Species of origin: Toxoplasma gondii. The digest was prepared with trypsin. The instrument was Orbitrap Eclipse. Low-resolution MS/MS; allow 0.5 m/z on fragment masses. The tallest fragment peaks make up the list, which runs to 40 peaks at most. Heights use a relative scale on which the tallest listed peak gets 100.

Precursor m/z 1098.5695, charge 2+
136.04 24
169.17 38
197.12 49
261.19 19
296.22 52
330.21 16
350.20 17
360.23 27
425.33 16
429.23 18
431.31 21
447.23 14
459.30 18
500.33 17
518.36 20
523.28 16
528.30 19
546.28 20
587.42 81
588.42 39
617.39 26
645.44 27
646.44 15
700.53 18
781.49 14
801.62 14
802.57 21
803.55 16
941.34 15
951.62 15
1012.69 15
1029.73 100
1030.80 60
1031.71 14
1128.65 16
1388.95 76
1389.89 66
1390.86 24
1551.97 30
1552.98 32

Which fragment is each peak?
ion	m/z
y9	1029.73
y5	587.42
y12	1388.95
y12 isotope	1389.89
y9 isotope	1030.80
y5 isotope	588.42
b2-H2O	169.17
y13 isotope	1552.98
y13	1551.97
b6	645.44
y3-NH3	360.23
a6	617.39
imm(Y)	136.04
a5	518.36
b5	546.28
b5-H2O	528.30
y6	700.53
b4-H2O	429.23
b3	350.20
y10	1128.65
y9-NH3	1012.69
b6 isotope	646.44
b4	447.23
y7	801.62

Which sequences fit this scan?
EGYPVVYPYVPMTLPIETK, very strong